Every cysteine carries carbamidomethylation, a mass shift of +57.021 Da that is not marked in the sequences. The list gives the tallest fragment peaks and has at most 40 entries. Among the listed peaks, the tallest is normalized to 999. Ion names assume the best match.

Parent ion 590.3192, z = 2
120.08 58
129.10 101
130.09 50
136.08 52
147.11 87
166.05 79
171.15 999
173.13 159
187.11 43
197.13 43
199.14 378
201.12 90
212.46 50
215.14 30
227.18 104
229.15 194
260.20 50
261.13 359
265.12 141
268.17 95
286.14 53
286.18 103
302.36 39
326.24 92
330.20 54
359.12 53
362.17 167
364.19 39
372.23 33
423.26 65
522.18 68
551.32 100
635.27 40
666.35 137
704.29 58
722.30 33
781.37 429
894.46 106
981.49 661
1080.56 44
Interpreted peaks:
a2	171.15
y8	981.49
y6	781.37
b2	199.14
SL-CO internal	173.13
y5	666.35
y7	894.46
b3	286.18
y1-H2O	129.10
y4	551.32
b3-H2O	268.17
SL internal	201.12
y1	147.11
DDQY internal	522.18
y3	423.26
DDQ internal	359.12
imm. Y	136.08
y1-NH3	130.09
y2	260.20
y9	1080.56
VS internal	187.11
ID: VVSLDDQYIK [99%]
PTMs: none; Calculated mass: 1178.6183 Da; Error: +4.7 ppm; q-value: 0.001; Precursor neutral mass: 1178.624 Da; Residues whose order the peaks leave open: none

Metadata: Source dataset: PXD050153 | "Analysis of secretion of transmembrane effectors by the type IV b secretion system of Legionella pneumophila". The sample comes from Legionella pneumophila. Protease used: trypsin. The instrument in this experiment was Q Exactive; ions were fragmented by HCD.